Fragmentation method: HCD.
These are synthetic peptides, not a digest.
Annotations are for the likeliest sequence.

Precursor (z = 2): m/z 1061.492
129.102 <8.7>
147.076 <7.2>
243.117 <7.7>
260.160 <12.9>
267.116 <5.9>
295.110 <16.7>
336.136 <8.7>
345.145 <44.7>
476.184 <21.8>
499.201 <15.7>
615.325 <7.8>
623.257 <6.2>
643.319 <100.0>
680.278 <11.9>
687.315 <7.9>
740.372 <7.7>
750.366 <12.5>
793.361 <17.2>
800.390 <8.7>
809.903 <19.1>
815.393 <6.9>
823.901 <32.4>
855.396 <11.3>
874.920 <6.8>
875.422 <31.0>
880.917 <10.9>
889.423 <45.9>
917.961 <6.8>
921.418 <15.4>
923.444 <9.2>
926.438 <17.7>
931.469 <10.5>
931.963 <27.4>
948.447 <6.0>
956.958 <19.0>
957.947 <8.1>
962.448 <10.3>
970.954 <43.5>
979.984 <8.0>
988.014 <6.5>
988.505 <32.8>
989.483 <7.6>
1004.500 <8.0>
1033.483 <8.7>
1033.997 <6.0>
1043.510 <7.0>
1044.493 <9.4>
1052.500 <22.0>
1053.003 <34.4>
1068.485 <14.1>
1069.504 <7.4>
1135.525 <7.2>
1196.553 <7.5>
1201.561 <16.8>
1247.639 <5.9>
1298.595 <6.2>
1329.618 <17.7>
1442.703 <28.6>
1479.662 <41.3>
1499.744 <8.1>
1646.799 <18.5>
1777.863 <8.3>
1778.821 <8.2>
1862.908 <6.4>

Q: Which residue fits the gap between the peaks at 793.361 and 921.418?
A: The difference is 128.057, which corresponds to glutamine (Q), residue mass 128.059.

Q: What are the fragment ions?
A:
int MY-CO	267.116
int MY	295.110
int GFM	336.136
y2	345.145
y3	476.184
int GFMY	499.201
a6	615.325
y4	623.257
b6	643.319
y5	680.278
int PDAQFQ	687.315
b7	740.372
b14++	750.366
y6	793.361
b15-NH3++	815.393
b15++	823.901
b8	855.396
b16-NH3++	880.917
b16++	889.423
y7	921.418
b9	926.438
b17-NH3++	962.448
b17++	970.954
y8	1068.485
y9	1196.553
b11	1201.561
b12	1329.618
b13	1442.703
y12	1479.662
b14	1499.744
b15	1646.799

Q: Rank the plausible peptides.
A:
- AAEKGWPDAQFQLGFMYY [firm]

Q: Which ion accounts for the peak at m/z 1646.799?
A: m/z: 1646.799 | Ion: b15 | Description: the first 15 residues (AAEKGWPDAQFQLGF), charge 1+

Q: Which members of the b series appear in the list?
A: b6, b7, b8, b9, b11, b12, b13, b14, b15, b16 and b17.

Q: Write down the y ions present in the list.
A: y2, y3, y4, y5, y6, y7, y8, y9 and y12.